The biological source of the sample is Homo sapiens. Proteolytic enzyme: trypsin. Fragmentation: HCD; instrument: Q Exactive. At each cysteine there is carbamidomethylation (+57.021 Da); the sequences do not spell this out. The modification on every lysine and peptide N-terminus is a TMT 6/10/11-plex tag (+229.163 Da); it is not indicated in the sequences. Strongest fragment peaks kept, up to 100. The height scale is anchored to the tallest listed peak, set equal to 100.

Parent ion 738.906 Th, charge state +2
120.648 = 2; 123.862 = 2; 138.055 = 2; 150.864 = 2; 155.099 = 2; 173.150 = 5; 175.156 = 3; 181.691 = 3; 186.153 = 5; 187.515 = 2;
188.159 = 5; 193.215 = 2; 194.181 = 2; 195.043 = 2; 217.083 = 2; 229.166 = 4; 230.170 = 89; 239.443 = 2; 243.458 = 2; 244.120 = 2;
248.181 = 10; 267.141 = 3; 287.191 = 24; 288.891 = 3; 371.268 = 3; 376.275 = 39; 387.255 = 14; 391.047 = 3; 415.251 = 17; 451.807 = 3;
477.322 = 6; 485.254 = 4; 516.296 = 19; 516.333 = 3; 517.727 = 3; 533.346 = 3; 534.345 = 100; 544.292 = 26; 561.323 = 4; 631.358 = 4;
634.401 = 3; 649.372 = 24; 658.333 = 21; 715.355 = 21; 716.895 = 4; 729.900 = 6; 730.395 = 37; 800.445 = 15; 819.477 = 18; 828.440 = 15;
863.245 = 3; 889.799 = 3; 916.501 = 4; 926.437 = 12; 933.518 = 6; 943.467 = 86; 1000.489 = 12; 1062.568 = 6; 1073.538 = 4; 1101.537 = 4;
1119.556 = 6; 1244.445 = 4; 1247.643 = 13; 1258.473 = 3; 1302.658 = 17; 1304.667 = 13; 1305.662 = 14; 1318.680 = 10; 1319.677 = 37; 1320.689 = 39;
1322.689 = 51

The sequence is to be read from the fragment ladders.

Since the precursor at m/z 738.906 has charge 2+, its neutral mass is 1475.797 Da.

The y-ion series, read from the C-terminus, with a start of 19.018 (water plus a proton):
y1 376.275: +357.257 = K(+229.16)
y2 477.322: +101.047 = T
y3 534.345: +57.023 = G
y4 649.372: +115.027 = D
y6 819.477: +170.105 = a gap (could be A + V, or G + L/I, in either order)
y7 933.518: +114.041 = N
y8 1062.568: +129.050 = E
Step from the final y ion to the whole peptide (MH+): 414.24 = a gap (could be A + N, or G + Q, after taking off the terminal +229.16, in either order)

b ladder (N-terminus first), start = proton (1.007):
b1 287.191: +286.184 = G with the terminal +229.16
b2 415.251: +128.060 = Q
b3 544.292: +129.041 = E
b4 658.333: +114.041 = N
b5 715.355: +57.022 = G
b6 828.440: +113.085 = L/I
b7 943.467: +115.027 = D
b8 1000.489: +57.022 = G
b9 1101.537: +101.048 = T
From the final b ion to the whole peptide (MH+ minus water): 357.26 = K(+229.16)

The matching sequence is GQENGLDGTK, which has a calculated mass of 1475.799 Da. The masses do not tell L from I, so that choice is not read from the ladders.

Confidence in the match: 99%
Fragment annotation:
  230.170 whole tag
  287.191 b1
  376.275 y1
  387.255 a2
  415.251 b2
  477.322 y2
  516.296 a3
  516.333 y3-H2O
  534.345 y3
  544.292 b3
  631.358 y4-H2O
  649.372 y4
  658.333 b4
  715.355 b5
  729.900 parent-H2O^2
  730.395 parent-NH3^2
  800.445 a6
  819.477 y6
  828.440 b6
  916.501 y7-NH3
  926.437 b7-NH3
  933.518 y7
  943.467 b7
  1000.489 b8
  1062.568 y8
  1073.538 a9
  1101.537 b9